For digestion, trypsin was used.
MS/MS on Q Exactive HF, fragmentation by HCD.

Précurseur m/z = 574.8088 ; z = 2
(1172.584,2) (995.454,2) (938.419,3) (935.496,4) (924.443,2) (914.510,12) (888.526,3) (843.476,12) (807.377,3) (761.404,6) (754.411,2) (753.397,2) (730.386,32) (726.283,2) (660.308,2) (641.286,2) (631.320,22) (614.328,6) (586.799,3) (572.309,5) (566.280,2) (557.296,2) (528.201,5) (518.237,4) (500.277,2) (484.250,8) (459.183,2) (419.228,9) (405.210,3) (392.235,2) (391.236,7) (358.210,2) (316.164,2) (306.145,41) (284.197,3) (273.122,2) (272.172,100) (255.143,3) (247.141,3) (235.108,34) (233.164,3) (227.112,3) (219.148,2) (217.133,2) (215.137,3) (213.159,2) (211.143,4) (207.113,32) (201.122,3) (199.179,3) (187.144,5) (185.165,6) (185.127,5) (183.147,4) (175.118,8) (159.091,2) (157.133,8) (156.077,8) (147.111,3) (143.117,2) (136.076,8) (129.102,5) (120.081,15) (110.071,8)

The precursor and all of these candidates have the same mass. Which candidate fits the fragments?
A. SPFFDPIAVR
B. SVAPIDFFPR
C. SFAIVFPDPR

SFAIVFPDPR, option C. The b and y ions that match come to 1 for A, 3 for B and 11 for C.

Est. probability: 99%
Marked peaks: 272.172: y2; 306.145: b3; 235.108: b2; 730.386: y6; 207.113: a2; 631.320: y5; 120.081: F immonium; 914.510: y8; 843.476: y7; 419.228: b4; 484.250: y4; 157.133: int. AI-CO; 175.118: y1; 391.236: a4; 185.165: int. IV-CO; 185.127: int. AI; 255.143: y2-NH3; 284.197: int. AIV; 213.159: int. IV; 316.164: y5 2+